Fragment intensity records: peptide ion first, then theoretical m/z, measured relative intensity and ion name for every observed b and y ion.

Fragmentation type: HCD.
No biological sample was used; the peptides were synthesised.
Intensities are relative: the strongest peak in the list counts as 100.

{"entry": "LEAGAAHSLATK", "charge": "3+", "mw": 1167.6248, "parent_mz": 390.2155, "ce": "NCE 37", "moz": [147.113, 243.134, 248.160, 319.198, 328.690, 364.208, 428.238, 432.282, 519.314, 656.373, 727.410, 855.468], "int": [100, 33, 56, 25, 51, 20, 17, 20, 51, 30, 13, 12], "ann": ["y1", "b2", "y2", "y3", "y6++", "y7++", "y9++", "y4", "y5", "y6", "y7", "y9"]}

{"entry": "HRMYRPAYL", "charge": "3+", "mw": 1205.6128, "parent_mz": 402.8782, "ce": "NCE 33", "moz": [132.102, 147.587, 372.690, 421.216, 456.735, 538.266, 913.460], "int": [100, 5, 22, 18, 92, 18, 7], "ann": ["y1", "b2++", "b5++", "b6++", "b7++", "b8++", "y7"]}

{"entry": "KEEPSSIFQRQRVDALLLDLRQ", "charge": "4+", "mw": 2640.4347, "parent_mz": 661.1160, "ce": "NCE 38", "moz": [147.076, 258.145, 303.178, 387.187, 416.262, 531.289, 644.373, 720.420, 752.425, 757.457, 795.440, 832.462, 838.454, 941.578], "int": [58, 5, 4, 6, 100, 7, 6, 4, 29, 6, 14, 3, 12, 10], "ann": ["y1", "b2", "y2", "b3", "y3", "y4", "y5", "y12++", "y19+++", "y6", "y20+++", "b21+++", "y21+++", "y8"]}

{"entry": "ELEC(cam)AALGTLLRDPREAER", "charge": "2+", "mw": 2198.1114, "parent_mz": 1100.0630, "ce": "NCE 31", "moz": [175.119, 375.199, 504.241, 674.281, 757.395, 872.422, 914.478, 1013.007, 1035.542, 1058.519, 1327.704, 1442.731], "int": [17, 6, 3, 1, 100, 5, 4, 16, 4, 2, 4, 80], "ann": ["y1", "y3", "y4", "b6", "y6", "y7", "y16++", "b18++", "y18++", "b10", "b12", "b13"]}

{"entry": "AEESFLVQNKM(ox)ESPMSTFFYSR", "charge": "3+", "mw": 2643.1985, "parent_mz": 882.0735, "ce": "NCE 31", "moz": [175.119, 201.087, 262.151, 330.130, 417.162, 425.214, 564.230, 568.266, 572.283, 677.314, 719.351, 776.383, 813.868, 820.399, 870.890, 904.441, 907.431, 934.919, 984.453, 1018.484, 1038.471, 1040.995, 1114.529, 1135.524, 1158.045, 1222.556, 1222.567, 1351.599, 1498.634, 1509.689], "int": [19, 51, 9, 12, 12, 9, 8, 24, 18, 10, 21, 8, 5, 24, 8, 5, 51, 12, 23, 6, 25, 15, 10, 100, 6, 31, 31, 15, 10, 5], "ann": ["y1", "b2", "y2", "b3", "b4", "y3", "b5", "y9++", "y4", "b6", "y5", "b7", "y13++", "y6", "y14++", "b8", "y7", "y15++", "y16++", "b9", "y8", "y17++", "y18++", "y9", "y19++", "y10", "y20++", "y11", "y12", "b13"]}